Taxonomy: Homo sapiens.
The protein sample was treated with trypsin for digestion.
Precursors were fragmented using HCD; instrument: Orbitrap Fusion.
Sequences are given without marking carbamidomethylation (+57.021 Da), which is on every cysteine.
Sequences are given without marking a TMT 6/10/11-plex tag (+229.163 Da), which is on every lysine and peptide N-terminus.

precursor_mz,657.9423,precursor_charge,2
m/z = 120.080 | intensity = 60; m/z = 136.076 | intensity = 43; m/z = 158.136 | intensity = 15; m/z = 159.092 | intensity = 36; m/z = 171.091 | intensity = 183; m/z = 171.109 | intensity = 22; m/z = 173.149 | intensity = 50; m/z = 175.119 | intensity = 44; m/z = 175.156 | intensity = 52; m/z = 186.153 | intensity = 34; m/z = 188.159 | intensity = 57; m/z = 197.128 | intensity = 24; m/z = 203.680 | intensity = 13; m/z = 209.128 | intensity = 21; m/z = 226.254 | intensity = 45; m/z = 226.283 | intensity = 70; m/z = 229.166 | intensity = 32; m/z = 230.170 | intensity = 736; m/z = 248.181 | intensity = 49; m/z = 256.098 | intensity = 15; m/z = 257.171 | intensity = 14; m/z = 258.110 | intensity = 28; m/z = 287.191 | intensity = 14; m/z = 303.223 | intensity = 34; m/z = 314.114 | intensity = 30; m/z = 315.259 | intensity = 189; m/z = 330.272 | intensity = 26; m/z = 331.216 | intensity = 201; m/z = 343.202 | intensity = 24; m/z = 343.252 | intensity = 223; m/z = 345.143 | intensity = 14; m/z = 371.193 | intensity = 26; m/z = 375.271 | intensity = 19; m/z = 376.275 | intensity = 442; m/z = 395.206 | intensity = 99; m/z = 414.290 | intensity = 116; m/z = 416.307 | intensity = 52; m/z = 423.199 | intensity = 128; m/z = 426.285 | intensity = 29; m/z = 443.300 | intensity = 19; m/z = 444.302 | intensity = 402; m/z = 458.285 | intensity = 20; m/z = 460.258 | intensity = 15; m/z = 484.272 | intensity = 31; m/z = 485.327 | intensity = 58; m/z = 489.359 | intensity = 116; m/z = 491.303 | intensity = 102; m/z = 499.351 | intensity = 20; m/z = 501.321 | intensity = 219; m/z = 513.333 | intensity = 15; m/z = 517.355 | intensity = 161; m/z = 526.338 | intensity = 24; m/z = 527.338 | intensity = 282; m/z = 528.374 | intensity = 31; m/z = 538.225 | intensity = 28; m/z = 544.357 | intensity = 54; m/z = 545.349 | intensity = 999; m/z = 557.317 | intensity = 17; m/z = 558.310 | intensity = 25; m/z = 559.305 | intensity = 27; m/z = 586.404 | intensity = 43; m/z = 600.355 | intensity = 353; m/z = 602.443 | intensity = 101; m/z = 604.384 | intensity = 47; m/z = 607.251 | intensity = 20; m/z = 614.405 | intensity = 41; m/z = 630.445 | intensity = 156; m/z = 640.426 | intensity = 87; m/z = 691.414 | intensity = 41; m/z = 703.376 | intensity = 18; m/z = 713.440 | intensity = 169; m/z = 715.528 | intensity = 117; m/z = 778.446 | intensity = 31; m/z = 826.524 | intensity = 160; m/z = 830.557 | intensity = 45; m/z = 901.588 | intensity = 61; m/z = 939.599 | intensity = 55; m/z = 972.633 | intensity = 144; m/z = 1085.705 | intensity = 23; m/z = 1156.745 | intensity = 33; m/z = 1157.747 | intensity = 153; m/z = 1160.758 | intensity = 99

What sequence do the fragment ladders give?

A precursor at m/z 657.9423 with charge 2+ means a neutral mass of 1313.870 Da.

Series: y; read from: C-terminus; start: water plus a proton (19.018):
y1 376.275: +357.257 = K(+229.16)
y2 489.359: +113.084 = L/I
y3 602.443: +113.084 = L/I
y4 715.528: +113.085 = L/I
y5 830.557: +115.029 = D
y6 901.588: +71.031 = A
y7 972.633: +71.045 = A
Whole peptide (MH+) minus the last y ion: 342.24 = L/I with the terminal +229.16

b series, read from the N-terminus, starting from a proton (1.007):
b1 343.252: +342.245 = L/I with the terminal +229.16
b2 414.290: +71.038 = A
b3 485.327: +71.037 = A
b4 600.355: +115.028 = D
b5 713.440: +113.085 = L/I
b6 826.524: +113.084 = L/I
b7 939.599: +113.075 = L/I
MH+ - H2O - last b ion: 357.27 = K(+229.16)

Matched to IAADILIK, 1313.869 Da calc. Telling L from I takes more than these masses.

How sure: 99%
Peak assignments: {"tag ion": 230.17, "int. AAD": 258.11, "a1": 315.26, "b1": 343.25, "int. AADI": 371.19, "y1": 376.28, "b2": 414.29, "b3": 485.33, "y2": 489.36, "b4": 600.36, "y3": 602.44, "b5": 713.44, "y4": 715.53, "b6": 826.52, "y5": 830.56, "y6": 901.59, "b7": 939.60, "y7": 972.63}